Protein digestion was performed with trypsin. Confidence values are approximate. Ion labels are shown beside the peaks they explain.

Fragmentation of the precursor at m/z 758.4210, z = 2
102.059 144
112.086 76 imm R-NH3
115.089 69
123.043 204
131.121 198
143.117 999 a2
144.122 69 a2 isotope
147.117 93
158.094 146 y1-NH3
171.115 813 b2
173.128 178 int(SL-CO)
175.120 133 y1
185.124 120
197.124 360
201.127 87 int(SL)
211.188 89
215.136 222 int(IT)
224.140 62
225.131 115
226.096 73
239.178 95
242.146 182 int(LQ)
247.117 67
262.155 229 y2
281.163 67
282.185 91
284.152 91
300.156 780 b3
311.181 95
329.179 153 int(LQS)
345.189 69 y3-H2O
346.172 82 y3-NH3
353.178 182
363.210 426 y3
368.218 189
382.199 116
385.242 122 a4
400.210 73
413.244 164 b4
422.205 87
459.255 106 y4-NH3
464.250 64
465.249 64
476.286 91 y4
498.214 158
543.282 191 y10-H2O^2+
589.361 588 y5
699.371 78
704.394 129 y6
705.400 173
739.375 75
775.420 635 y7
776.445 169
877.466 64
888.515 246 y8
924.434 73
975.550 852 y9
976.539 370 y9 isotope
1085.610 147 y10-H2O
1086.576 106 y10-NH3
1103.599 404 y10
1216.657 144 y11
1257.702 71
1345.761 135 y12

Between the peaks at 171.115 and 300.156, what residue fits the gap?
The gap amounts to 129.041; the matching residue is glutamate (E) at residue mass 129.043.

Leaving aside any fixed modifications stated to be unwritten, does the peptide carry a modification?
No, none to report.

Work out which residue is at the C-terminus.
It is arginine (R).

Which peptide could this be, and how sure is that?
* GIELQSLADLITSR | very strong, 99%

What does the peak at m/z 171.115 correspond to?
The identity of the m/z 171.115 peak is b2: the first 2 residues (GI), charge 1+.

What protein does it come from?
Uncharacterized protein LOC107965231 (LOC107965231, A0A7M7IHL3), residues 107 to 120.

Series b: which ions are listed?
b2, b3 and b4.